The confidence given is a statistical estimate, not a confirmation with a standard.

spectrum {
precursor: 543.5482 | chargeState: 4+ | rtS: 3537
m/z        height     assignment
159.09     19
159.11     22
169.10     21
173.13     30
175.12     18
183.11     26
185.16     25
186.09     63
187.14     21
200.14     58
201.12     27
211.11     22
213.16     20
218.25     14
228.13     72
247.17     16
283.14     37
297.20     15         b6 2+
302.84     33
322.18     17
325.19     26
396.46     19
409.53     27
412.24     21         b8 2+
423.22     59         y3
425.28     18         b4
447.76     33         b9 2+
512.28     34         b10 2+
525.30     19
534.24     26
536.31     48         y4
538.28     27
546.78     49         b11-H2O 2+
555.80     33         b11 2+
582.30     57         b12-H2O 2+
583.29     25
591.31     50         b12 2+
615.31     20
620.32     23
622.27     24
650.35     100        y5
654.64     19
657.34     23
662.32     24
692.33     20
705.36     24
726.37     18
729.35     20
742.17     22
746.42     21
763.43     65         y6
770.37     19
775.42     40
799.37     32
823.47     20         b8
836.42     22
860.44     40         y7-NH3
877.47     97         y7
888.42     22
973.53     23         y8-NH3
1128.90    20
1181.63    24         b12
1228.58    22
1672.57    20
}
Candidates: {"KKPAPATEAESALNLNLFEK": "confident"}
Chemical formula: C97H159N25O31; Calculated monoisotopic mass: 2170.1634 Da; Share of listed intensity explained: 40%; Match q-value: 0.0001; Source protein: ATP-dependent RNA helicase DHX29 (Dhx29, Q6PGC1); Location: 325-344; Organism: Mus musculus; Observed mass: 2170.164 Da; Residues whose order the peaks leave open: K1-A4, P5-A6, T7-E8, F18-K20

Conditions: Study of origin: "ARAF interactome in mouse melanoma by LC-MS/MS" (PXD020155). Species of origin: Mus musculus. Conditions of this sample: strain: NRAS-mutated mouse melanoma cells; material: cultured melanoma cells; medium: HAM F-12 with 10% fetal bovine serum; extract: anti-ARAF immunoprecipitation, on-bead tryptic digest. Proteins were cut into peptides with trypsin. Run on Q Exactive HF-X, fragmented with HCD.